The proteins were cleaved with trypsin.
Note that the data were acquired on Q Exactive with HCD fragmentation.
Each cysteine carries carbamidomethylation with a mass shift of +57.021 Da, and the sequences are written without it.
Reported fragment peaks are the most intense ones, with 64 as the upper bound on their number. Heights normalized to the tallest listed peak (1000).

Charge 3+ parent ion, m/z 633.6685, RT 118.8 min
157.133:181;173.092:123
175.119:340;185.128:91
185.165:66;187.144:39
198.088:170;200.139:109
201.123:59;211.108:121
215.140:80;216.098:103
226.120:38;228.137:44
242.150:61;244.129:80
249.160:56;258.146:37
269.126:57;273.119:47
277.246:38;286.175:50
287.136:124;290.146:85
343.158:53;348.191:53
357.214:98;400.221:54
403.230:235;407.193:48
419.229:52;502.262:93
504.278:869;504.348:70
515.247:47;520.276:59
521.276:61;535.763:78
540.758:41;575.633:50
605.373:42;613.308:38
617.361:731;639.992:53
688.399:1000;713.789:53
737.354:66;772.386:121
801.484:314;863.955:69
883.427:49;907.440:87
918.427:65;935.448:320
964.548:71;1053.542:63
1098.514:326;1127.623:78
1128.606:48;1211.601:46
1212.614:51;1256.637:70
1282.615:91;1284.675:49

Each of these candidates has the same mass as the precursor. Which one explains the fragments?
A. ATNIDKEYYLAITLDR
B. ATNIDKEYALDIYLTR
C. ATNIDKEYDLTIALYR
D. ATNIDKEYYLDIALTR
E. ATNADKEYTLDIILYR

ATNIDKEYYLAITLDR (A).

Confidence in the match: high, 99%
What each peak is: 157.13 -> internal-LA-CO | 173.09 -> b2 | 175.12 -> y1 | 185.13 -> internal-LA | 187.14 -> internal-IT-CO | 198.09 -> internal-TN-H2O | 215.14 -> internal-IT | 216.10 -> internal-TN | 244.13 -> y4-NH3++ | 258.15 -> internal-KE | 269.13 -> b3-H2O | 273.12 -> y2-NH3 | 286.18 -> internal-AIT | 287.14 -> b3 | 290.15 -> y2 | 348.19 -> internal-YLA | 357.21 -> internal-IDK | 400.22 -> b4 | 403.23 -> y3 | 504.28 -> y4 | 515.25 -> b5 | 540.76 -> b9-H2O++ | 617.36 -> y5 | 688.40 -> y6 | 772.39 -> b7 | 801.48 -> y7 | 863.96 -> y14++ | 918.43 -> b8-NH3 | 935.45 -> b8 | 964.55 -> y8 | 1098.51 -> b9 | 1211.60 -> b10 | 1212.61 -> b10 iso1